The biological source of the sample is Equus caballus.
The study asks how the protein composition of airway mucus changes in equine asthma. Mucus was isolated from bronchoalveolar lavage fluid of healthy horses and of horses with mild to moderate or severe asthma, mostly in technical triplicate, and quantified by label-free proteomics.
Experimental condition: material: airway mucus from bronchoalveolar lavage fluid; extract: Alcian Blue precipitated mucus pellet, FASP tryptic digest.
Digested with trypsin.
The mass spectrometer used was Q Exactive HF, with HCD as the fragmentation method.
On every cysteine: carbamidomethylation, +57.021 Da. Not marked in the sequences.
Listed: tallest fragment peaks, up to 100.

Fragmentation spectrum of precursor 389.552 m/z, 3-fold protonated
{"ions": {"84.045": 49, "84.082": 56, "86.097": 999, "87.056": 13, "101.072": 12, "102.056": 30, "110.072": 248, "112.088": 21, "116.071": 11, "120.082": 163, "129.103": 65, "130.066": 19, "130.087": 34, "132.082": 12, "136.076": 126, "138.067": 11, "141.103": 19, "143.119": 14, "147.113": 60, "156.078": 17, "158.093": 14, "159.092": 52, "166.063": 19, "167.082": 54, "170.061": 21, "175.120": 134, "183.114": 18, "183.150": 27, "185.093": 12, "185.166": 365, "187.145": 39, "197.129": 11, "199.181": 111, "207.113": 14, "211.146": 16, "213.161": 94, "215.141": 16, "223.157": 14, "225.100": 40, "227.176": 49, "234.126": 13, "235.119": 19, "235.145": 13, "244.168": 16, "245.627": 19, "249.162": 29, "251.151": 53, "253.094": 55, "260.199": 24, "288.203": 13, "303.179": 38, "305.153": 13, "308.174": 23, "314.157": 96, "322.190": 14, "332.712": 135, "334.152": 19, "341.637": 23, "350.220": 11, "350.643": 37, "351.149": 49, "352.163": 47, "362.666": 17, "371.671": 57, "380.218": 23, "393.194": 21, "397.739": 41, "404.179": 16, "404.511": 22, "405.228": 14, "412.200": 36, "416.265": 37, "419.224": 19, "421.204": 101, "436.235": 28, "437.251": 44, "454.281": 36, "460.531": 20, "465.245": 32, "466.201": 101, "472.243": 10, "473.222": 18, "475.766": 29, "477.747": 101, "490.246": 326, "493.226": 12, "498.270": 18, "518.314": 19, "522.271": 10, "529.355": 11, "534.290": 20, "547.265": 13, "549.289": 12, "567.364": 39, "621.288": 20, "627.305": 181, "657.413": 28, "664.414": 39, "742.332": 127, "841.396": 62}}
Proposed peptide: VLIVDHPSMR
ID confidence: high
Modified residues: none
Chemical formula: C51H87N15O14S
Monoisotopic mass: 1165.6278 Da
Share of listed intensity explained: 62%
Cleavages seen: 8 of 9
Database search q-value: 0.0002
Source protein: Syntaxin binding protein 2 (STXBP2, F7AZ73)
Species: Equus caballus
Precursor neutral mass: 1165.634 Da
Order taken from the database: S8-M9
Peak annotations: {"immonium L/I": 86.10, "immonium H": 110.07, "immonium R-NH3": 112.09, "y1-NH3+": 158.09, "int PS-H2O": 167.08, "y1+": 175.12, "int PS": 185.09, "a2+": 185.17, "int LI-CO": 199.18, "b2+": 213.16, "int DH-CO": 225.10, "int LI": 227.18, "int HP": 235.12, "y4++": 245.63, "int DH": 253.09, "y5-H2O++": 305.15, "y5++": 314.16, "int VDH": 352.16, "y6-H2O++": 362.67, "y6++": 371.67, "y3+": 393.19, "y7-H2O++": 412.20, "y7++": 421.20, "int IVDH": 465.25, "y4-NH3+": 473.22, "y8++": 477.75, "y4+": 490.25, "y9++": 534.29, "y5+": 627.31, "y6+": 742.33, "y7+": 841.40}